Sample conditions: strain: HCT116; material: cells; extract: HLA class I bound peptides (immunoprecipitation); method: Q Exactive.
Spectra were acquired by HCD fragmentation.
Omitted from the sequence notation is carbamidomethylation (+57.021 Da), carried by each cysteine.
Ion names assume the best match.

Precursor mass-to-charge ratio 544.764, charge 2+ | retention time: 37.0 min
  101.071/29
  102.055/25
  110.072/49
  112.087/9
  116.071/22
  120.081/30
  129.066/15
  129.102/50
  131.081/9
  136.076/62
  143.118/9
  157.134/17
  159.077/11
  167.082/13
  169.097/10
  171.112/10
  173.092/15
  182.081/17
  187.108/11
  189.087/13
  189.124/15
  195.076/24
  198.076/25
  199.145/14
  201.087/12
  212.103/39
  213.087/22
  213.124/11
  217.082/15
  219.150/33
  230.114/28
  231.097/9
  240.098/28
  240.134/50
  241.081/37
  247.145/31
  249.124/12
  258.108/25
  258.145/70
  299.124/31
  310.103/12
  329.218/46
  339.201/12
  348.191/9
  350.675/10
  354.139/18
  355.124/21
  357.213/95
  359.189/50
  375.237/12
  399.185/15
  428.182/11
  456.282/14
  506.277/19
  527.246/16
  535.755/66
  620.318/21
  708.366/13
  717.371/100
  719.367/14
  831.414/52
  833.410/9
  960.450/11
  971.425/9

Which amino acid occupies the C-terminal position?
Serine (S).

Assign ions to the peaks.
{"y3 +RLS": 375.237, "y4 +M": 506.277, "y5 +N": 620.318, "y6 +P": 717.371, "y6^2": 359.189, "y7 +N": 831.414, "y8 +E": 960.450, "b2 +QE": 258.108, "y6-NH3^2": 350.675, "b2-H2O": 240.098, "b2-NH3": 241.081, "b3-H2O": 354.139, "b3-NH3": 355.124, "a1": 101.071, "a2": 230.114, "p-H2O^2": 535.755, "Imm-E": 102.055, "Imm-R-NH3": 112.087}

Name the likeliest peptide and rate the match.
QENPNMRLS, 99%

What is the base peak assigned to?
The signal at m/z 717.371 corresponds to y6, namely the last 6 residues (PNMRLS), charge 1+.

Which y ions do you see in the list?
y3, y4, y5, y6, y7 and y8.